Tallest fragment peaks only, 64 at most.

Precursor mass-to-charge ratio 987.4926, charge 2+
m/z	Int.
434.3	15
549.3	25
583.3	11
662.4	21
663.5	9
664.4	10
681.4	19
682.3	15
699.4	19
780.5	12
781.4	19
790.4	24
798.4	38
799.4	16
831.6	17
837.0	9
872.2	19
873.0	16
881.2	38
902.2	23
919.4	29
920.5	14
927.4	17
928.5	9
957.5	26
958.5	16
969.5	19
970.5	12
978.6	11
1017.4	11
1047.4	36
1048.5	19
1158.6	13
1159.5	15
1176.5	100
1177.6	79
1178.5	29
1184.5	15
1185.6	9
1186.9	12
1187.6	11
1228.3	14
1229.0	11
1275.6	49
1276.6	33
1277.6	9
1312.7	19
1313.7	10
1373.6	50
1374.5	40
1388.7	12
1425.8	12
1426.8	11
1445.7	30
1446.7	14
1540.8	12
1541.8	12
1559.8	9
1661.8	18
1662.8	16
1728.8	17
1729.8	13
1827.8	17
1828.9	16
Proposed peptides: {"NVVSEGLVEQEQLDGMVK": 0.99}
Modifications: none
Molecular formula: C83H140N22O31S
Monoisotopic mass: 1972.9776 Da
Error: -3.5 ppm
Backbone bonds with an ion: 14 of 17
Fragment assignments: y10 1176.5; y10 iso1 1177.6; y11 1275.6; y16^2 881.2; b8 798.4; y9 1047.4; y11 iso1 1276.6; y13 1445.7; y8 919.4; y5 549.3; y7 790.4; y6 662.4; b7-H2O 681.4; b12 1312.7; y9 iso1 1048.5; b8-NH3 781.4; b7 699.4; y15 1661.8; b16 1728.8; b17 1827.8; y15^2 831.6; b9 927.4; y15 iso1 1662.8; b17 iso1 1828.9; b8 iso1 799.4; y4 434.3; b11 1184.5; y10-NH3 1159.5; y8 iso1 920.5; y13 iso1 1446.7; y10-H2O 1158.6; b16 iso1 1729.8; b14 1540.8; b8-H2O 780.5; b14 iso1 1541.8; y12 1388.7; b13 1425.8; b13 iso1 1426.8; p-H2O^2 978.6; b12 iso1 1313.7; y6 iso1 663.5; b11 iso1 1185.6; b9 iso1 928.5

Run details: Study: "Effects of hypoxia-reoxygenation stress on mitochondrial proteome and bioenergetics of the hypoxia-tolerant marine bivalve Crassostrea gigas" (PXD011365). Derived from Magallana gigas. Sample conditions: material: gill mitochondria; extract: phosphoprotein-enriched mitochondrial proteins. The peptides come from proteins digested with trypsin. Fragment m/z values are accurate only to about 0.5.